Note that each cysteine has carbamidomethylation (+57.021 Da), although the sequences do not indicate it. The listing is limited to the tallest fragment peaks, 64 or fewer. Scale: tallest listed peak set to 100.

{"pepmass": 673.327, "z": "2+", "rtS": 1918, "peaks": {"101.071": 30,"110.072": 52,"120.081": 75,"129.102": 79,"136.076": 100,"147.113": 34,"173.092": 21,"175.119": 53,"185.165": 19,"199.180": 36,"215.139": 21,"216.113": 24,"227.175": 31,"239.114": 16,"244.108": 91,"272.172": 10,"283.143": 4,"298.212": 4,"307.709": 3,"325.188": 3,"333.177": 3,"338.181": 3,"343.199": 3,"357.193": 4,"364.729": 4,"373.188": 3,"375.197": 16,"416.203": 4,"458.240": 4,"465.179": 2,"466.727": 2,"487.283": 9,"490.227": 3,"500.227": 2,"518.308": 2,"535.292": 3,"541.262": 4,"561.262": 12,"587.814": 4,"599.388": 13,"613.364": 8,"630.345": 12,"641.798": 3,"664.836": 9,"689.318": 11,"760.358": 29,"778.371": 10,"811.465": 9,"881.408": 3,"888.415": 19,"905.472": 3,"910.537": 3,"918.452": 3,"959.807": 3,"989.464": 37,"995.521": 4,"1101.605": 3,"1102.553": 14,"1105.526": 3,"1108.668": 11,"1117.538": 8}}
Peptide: GWLTQAQADEAR - 0.99
Theoretical neutral mass: 1344.6422 Da; Matched intensity: 35%; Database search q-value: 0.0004
Peak labels:
mz,ion
101.071,imm(Q)
175.119,y1
216.113,a2
244.108,b2
325.188,internal LTQ-H2O
343.199,internal LTQ
357.193,b3
375.197,y3
458.240,b4
490.227,y4
561.262,y5
689.318,y6
760.358,y7
888.415,y8
989.464,y9
1102.553,y10

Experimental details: The digesting enzyme was trypsin. Instrument for these spectra: Q Exactive HF.